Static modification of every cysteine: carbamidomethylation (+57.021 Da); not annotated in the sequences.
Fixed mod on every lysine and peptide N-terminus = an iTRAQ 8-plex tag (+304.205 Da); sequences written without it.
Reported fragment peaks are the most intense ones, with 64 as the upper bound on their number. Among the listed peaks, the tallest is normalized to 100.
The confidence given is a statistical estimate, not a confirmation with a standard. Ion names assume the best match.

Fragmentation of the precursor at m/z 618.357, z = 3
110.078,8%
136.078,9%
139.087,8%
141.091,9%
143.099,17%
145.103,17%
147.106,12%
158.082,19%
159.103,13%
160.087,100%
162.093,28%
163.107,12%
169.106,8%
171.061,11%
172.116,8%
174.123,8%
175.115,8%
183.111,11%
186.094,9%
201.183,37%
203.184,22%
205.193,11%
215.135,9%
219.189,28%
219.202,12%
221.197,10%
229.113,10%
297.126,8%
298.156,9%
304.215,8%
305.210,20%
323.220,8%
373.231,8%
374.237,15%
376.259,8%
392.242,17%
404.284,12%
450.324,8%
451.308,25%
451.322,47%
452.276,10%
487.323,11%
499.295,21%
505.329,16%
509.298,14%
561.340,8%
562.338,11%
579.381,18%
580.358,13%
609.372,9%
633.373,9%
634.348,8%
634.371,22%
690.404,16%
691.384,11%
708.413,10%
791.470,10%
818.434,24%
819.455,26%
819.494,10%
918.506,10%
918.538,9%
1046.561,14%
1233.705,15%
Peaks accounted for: 451.32 is y1 +K | 579.38 is y2 +Q | 392.24 is b1 +S | 505.33 is b2 +L | 634.37 is b3 +E | 691.38 is b4 +G | 819.46 is b5 +Q | 918.51 is b6 +V | 509.30 is y6-NH3++ | 487.32 is b2-H2O | 305.21 is whole tag
Best candidate: SLEGQVENLQK, probability 99%
Modifications: only the fixed ones
Formula: C66[13C]14H137N21[15N]2O26
Calculated mass: 1852.0516 Da
From protein: Nucleoprotein TPR (Tpr, F6ZDS4)
Location: 1566-1576
Protein's organism: Mus musculus

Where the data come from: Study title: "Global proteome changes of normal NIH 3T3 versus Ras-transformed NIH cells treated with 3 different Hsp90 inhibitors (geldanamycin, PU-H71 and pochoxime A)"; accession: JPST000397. organism=Mus musculus. Conditions of this sample: material: cultured fibroblast cells; time: 24 h treatment; medium: DMEM with 10% fetal bovine serum; mixed in run: normal NIH-3T3 and Ras-transformed NIH-3T3 cells treated with vehicle (DMSO), geldanamycin, PU-H71 or pochoxime A. The proteins were cleaved with trypsin. Note that the instrument was TripleTOF 5600.